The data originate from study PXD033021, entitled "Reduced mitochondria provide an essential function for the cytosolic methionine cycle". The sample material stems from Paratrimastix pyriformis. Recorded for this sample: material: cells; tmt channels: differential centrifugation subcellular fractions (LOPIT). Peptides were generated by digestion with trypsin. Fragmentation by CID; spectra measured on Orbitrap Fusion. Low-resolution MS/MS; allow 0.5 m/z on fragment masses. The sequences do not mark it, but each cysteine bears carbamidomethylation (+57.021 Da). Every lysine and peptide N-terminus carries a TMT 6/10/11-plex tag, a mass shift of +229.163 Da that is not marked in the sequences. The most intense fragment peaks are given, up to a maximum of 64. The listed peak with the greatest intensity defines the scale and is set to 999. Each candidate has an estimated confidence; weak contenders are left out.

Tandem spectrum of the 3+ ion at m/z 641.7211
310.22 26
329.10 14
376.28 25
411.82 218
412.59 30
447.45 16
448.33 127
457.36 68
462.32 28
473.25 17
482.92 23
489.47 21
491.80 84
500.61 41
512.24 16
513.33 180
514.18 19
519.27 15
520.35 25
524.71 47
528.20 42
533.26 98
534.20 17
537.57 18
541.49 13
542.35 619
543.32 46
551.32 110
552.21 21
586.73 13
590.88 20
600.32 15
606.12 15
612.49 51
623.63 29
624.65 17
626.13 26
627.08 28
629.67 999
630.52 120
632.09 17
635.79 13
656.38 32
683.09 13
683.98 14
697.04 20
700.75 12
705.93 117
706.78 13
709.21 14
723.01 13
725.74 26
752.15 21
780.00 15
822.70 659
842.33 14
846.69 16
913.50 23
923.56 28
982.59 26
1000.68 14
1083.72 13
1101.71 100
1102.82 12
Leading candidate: VLTTPTASTPLVPLAGR, probability 99%
Modified residues: only the fixed ones
Chemical formula: C84[13C]4H152N21[15N]O25
Calculated mass: 1922.1404 Da
Bonds covered: 5 of 16
Source protein: Pre-rRNA-processing protein TSR1 (PAPYR_7241, A0ABQ8UDH2)
Peaks accounted for: 411.82 is y8++; 462.32 is y9++; 491.80 is b8-H2O++; 513.33 is y5; 514.18 is y5 isotope; 542.35 is b9-H2O++; 551.32 is b9++; 590.88 is b10-H2O++; 612.49 is y6; 656.38 is b11++; 705.93 is b12++; 822.70 is y8; 913.50 is b7; 923.56 is y9; 982.59 is b8-H2O; 1101.71 is b9; 1102.82 is b9 isotope